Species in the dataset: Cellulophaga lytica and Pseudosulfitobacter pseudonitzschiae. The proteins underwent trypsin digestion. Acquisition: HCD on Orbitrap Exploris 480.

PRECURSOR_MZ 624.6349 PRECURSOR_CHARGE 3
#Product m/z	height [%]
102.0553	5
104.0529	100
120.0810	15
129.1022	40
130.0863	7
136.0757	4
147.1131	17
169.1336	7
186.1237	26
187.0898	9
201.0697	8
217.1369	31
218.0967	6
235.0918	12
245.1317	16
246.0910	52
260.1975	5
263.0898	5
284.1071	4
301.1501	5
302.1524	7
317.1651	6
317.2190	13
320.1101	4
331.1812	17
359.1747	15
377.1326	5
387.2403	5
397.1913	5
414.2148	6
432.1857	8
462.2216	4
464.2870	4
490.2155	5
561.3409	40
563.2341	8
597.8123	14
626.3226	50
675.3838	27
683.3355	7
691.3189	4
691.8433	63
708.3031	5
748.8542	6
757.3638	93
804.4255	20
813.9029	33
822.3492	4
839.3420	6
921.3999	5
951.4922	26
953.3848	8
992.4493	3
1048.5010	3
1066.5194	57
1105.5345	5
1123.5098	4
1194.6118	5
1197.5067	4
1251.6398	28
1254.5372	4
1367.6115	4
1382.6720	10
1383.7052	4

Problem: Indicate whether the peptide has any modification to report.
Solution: No.

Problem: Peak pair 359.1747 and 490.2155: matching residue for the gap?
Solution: Here the gap is 131.0408, a match for methionine (M) with its residue mass of 131.0405.

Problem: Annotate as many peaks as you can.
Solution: [(147.1131, "y1 +K"), (260.1975, "y2 +I"), (317.2190, "y3 +G"), (464.2870, "y4 +F"), (561.3409, "y5 +P"), (675.3838, "y6 +N"), (804.4255, "y7 +E"), (951.4922, "y8 +F"), (1066.5194, "y9 +D"), (1194.6118, "y10 +K"), (597.8123, "y10^2"), (1251.6398, "y11 +G"), (626.3226, "y11^2"), (1382.6720, "y12 +M"), (691.8433, "y12^2"), (757.3638, "y13^2 +M"), (813.9029, "y14^2 +I"), (246.0910, "b3 +GGM"), (359.1747, "b4 +I"), (490.2155, "b5 +M"), (921.3999, "b9"), (1197.5067, "b11 +FE"), (129.1022, "y1-H2O"), (130.0863, "y1-NH3"), (1048.5010, "y9-H2O"), (683.3355, "y12-NH3^2"), (748.8542, "y13-NH3^2"), (218.0967, "a3"), (331.1812, "a4"), (462.2216, "a5"), (186.1237, "internal GK"), (217.1369, "internal MI-CO"), (235.0918, "internal MM-CO"), (245.1317, "internal MI"), (263.0898, "internal MM"), (301.1501, "internal GKD"), (302.1524, "internal GMI"), (317.1651, "internal MGK"), (320.1101, "internal MMG"), (102.0553, "Imm-E"), (104.0529, "Imm-M"), (120.0810, "Imm-F")]

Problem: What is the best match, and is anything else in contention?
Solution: GGMIMMGKDFENPFGIK (almost certain)

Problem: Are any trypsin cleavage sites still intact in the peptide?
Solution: 1 skipped, after K8.